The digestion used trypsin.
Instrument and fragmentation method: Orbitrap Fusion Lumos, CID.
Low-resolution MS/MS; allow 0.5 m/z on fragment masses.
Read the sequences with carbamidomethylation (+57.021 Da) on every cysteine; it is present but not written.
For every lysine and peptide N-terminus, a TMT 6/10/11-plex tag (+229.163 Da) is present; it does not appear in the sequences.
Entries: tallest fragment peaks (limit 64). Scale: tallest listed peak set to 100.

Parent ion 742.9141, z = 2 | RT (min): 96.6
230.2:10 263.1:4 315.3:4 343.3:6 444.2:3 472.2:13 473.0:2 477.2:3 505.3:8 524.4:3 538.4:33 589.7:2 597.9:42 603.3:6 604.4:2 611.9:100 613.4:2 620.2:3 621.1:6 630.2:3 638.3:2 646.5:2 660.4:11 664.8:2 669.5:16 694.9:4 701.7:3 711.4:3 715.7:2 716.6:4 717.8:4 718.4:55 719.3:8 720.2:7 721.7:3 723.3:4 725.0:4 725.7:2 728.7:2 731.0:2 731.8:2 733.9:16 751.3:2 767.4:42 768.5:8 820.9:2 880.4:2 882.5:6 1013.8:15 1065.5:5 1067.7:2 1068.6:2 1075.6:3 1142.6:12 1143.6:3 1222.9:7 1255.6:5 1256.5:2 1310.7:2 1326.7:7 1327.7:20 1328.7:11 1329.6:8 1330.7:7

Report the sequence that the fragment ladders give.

The neutral mass is 1483.814 Da for the 2+ precursor at m/z 742.9141.

y series from the C-terminal end, starting value H2O + H+ (19.018):
y2 263.1: +244.1 = possibly D + E, or F + P, or L/I + M, or M(+15.99) + P (order not shown)
y4 767.4: +504.3 = possibly F + K(+229.16), or K(+229.16) + M(+15.99) (order not shown)
y5 882.5: +115.1 = D
y6 1013.8: +131.3 = M
y7 1142.6: +128.8 = E
From the final y ion to the full peptide (MH+): 342.2 = L/I with the terminal +229.16

Take a proton (1.007) as the start and read the b series from the N-terminus:
b1 343.3: +342.3 = L/I with the terminal +229.16
b2 472.2: +128.9 = E
b3 603.3: +131.1 = M
b4 718.4: +115.1 = D
b5 1075.6: +357.2 = K(+229.16)
b6 1222.9: +147.3 = F
From: last b ion; to: whole peptide (MH+ - H2O); difference: 243.9 = possibly D + E, or F + P, or L/I + M, or M(+15.99) + P (order not shown)

So far the sequence reads LEMDKF(244.1 Da), with masses in place of the unread parts. Mass does not tell L from I, so L stands for either.

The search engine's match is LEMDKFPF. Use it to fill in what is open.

PF weighs 244.121, for the gap of 244.1.
Total: 1483.815 Da calculated, 1483.814 Da from the precursor.

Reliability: almost certain, 99%
Assigned peaks: {"y2": 263.1, "a1": 315.3, "b1": 343.3, "a2": 444.2, "b2": 472.2, "b2 M+1": 473.0, "b5²⁺": 538.4, "b3": 603.3, "b3 M+1": 604.4, "b6²⁺": 611.9, "b7²⁺": 660.4, "b4": 718.4, "b4 M+1": 719.3, "precursor-H2O²⁺": 733.9, "y4": 767.4, "y4 M+1": 768.5, "y5": 882.5, "y6": 1013.8, "b5": 1075.6, "y7": 1142.6, "y7 M+1": 1143.6, "b6": 1222.9}